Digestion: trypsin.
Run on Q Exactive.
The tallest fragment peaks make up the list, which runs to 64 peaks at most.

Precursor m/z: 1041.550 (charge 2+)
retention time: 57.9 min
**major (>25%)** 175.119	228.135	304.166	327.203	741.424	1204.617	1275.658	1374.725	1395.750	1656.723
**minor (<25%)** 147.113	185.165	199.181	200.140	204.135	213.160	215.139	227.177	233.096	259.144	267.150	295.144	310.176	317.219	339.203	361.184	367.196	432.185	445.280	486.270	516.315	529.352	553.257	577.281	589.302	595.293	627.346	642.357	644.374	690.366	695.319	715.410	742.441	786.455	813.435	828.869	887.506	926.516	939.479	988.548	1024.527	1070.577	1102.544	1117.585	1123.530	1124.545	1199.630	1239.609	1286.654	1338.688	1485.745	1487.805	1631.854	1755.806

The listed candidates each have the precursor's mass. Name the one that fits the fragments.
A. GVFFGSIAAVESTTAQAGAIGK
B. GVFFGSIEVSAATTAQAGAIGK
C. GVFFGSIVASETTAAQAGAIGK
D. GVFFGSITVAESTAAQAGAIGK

C; GVFFGSIVASETTAAQAGAIGK. b and y ions that find a matching peak: 12 for A, 13 for B, 18 for C and 14 for D.

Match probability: 99%
Peaks accounted for: 1275.658 [y14], 1374.725 [y15], 1204.617 [y13], 304.166 [b3], 516.315 [y6], 204.135 [y2], 715.410 [y8], 988.548 [y11], 445.280 [y5], 690.366 [b7-H2O], 644.374 [y7], 1117.585 [y12], 887.506 [y10], 147.113 [y1], 317.219 [y3], 786.455 [y9], 577.281 [b6-H2O], 1487.805 [y16], 595.293 [b6], 627.346 [y7-NH3], 1631.854 [y18]